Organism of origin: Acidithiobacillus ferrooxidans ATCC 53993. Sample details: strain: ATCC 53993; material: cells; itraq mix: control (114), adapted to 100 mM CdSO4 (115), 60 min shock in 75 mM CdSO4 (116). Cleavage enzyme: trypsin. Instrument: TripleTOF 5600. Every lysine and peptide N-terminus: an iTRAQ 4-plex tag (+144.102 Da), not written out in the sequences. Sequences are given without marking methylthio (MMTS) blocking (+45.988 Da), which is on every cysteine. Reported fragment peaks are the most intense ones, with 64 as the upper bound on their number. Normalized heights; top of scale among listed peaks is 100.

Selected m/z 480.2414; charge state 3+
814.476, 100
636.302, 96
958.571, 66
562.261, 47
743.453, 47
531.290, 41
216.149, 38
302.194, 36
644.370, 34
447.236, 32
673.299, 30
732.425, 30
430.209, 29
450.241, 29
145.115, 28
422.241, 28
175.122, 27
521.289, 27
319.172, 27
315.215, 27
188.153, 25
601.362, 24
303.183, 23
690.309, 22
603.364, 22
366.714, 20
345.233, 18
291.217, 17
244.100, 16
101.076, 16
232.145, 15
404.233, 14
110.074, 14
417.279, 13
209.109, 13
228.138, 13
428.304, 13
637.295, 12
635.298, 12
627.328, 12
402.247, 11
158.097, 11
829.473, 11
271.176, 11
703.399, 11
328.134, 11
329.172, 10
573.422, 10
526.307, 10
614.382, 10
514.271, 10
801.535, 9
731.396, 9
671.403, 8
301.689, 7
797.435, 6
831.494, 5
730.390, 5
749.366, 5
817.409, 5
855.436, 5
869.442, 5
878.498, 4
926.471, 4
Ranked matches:
1. ASFADIQDQSGR (firm)
Modifications: only the fixed ones | Molecular formula: C57[13C]3H95N18[15N]O22 | Calculated mass: 1437.6970 Da | Intensity explained: 36% | Cleavages seen: 11 of 11 | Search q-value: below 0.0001 | Neutral mass: 1437.702 Da
Annotation:
814.476, 100 "?"
636.302, 96 "b5"
958.571, 66 "?"
562.261, 47 "y5"
743.453, 47 "?"
531.290, 41 "?"
216.149, 38 "b1"
302.194, 36 "?"
644.370, 34 "?"
447.236, 32 "y4"
673.299, 30 "y6-17"
732.425, 30 "?"
430.209, 29 "y4-17"
450.241, 29 "b3"
145.115, 28 "?"
422.241, 28 "?"
175.122, 27 "y1"
521.289, 27 "b4"
319.172, 27 "y3"
315.215, 27 "?"
188.153, 25 "a1"
601.362, 24 "?"
303.183, 23 "b2"
690.309, 22 "y6"
603.364, 22 "?"
366.714, 20 "?"
345.233, 18 "?"
291.217, 17 "?"
244.100, 16 "?"
101.076, 16 "?"
232.145, 15 "y2"
404.233, 14 "?"
110.074, 14 "?"
417.279, 13 "?"
209.109, 13 "?"
228.138, 13 "?"
428.304, 13 "?"
637.295, 12 "?"
635.298, 12 "?"
627.328, 12 "?"
402.247, 11 "?"
158.097, 11 "y1-17"
829.473, 11 "?"
271.176, 11 "?"
703.399, 11 "?"
328.134, 11 "?"
329.172, 10 "?"
573.422, 10 "?"
526.307, 10 "?"
614.382, 10 "?"
514.271, 10 "?"
801.535, 9 "?"
731.396, 9 "b6-18"
671.403, 8 "?"
301.689, 7 "?"
797.435, 6 "?"
831.494, 5 "?"
730.390, 5 "?"
749.366, 5 "?"
817.409, 5 "?"
855.436, 5 "?"
869.442, 5 "?"
878.498, 4 "?"
926.471, 4 "?"